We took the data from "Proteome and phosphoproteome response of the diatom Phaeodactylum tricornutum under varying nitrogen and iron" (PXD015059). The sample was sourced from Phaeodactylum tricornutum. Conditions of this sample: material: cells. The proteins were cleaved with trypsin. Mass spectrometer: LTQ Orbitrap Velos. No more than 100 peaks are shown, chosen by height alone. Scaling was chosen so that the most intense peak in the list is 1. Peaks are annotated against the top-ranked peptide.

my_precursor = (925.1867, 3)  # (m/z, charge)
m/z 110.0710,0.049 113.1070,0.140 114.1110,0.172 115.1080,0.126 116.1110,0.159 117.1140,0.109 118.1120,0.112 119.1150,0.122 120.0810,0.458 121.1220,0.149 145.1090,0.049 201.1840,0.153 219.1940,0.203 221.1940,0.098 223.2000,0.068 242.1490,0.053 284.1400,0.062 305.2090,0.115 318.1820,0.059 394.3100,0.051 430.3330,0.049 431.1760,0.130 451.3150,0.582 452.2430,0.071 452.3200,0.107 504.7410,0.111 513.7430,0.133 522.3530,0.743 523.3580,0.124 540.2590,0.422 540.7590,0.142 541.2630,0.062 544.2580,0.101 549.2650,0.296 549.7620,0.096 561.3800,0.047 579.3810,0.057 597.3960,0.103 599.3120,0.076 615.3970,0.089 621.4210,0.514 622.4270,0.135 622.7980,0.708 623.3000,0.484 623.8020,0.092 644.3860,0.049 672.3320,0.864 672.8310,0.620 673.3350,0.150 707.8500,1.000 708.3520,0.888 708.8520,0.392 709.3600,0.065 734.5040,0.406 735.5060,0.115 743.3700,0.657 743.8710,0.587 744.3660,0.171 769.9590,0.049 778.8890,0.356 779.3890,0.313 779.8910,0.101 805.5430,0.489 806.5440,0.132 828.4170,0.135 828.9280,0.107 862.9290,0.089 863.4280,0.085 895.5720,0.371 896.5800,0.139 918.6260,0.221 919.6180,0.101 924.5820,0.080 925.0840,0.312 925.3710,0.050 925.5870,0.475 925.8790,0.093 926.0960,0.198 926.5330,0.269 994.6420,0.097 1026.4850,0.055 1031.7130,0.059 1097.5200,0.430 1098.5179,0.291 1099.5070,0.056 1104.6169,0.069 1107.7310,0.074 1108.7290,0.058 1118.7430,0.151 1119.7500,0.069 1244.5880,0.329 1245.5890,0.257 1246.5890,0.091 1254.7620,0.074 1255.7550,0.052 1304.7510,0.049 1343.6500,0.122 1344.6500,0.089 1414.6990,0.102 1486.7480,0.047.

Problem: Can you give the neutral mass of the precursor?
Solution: That works out to 2772.538 Da: (m/z − 1.00728) × 3.

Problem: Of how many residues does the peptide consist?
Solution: 21 residues long.

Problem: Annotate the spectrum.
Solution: 451.3150 y1 | 522.3530 y2 | 621.4210 y3 | 734.5040 y4 | 805.5430 y5 | 918.6260 y6 | 1031.7130 y7 | 1118.7430 y8 | 452.2430 b1 | 599.3120 b2 | 1026.4850 b6 | 1097.5200 b7 | 1244.5880 b8 | 1343.6500 b9 | 1414.6990 b10 | 242.1490 internal-VAA | 318.1820 internal-AFV | 305.2090 intact tag | 113.1070 reporter ion | 114.1110 reporter ion | 115.1080 reporter ion | 116.1110 reporter ion | 117.1140 reporter ion | 118.1120 reporter ion | 119.1150 reporter ion | 121.1220 reporter ion | 452.3200 y1 iso1 | 523.3580 y2 iso1 | 622.4270 y3 iso1 | 735.5060 y4 iso1 | 806.5440 y5 iso1 | 1098.5179 b7 iso1 | 1119.7500 y8 iso1 | 1245.5890 b8 iso1 | 1246.5890 b8 iso2 | 1344.6500 b9 iso1

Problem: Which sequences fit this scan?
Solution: (itraq8)-M(ox)FPNDTAFVAAAVSLLALVAK(itraq8) 90%